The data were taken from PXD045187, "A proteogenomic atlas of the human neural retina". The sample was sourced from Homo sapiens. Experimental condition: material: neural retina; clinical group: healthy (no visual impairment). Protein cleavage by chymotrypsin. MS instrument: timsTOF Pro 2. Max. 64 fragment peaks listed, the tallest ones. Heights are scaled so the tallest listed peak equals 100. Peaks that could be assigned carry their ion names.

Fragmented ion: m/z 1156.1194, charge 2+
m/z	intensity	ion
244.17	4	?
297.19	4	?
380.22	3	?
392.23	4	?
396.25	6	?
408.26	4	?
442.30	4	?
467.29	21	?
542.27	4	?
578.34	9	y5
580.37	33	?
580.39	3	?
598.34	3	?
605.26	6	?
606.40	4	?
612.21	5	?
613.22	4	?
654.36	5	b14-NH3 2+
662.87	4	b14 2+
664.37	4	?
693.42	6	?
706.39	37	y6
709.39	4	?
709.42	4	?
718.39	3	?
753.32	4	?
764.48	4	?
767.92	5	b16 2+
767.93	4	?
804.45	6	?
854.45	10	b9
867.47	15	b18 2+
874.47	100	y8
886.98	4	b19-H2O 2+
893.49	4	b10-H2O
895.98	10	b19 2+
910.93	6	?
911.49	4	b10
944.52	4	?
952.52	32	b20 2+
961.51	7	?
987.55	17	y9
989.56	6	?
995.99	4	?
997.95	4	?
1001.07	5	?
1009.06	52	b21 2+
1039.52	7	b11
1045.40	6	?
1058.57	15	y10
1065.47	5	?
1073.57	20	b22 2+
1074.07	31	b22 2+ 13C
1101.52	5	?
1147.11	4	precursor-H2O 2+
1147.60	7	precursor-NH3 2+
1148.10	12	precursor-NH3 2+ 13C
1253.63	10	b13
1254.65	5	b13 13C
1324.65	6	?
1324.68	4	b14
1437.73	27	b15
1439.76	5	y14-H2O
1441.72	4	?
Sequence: RGPGLGSTQGQTIALPAQGLIEF
Estimated confidence: confident
Molecular formula: C102H167N29O32
Calculated mass: 2310.2332 Da
Error: -3.9 ppm
Matched intensity: 68%
Bonds covered: 13 of 22
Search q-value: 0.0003
Protein: Transcriptional activator protein Pur-alpha (PURA, Q00577)
Protein positions: 176-198
Species: Homo sapiens
Observed mass: 2310.224 Da
Termini: one end was not made by the enzyme
Residues the ladder does not order: R1-Q9, T12-I13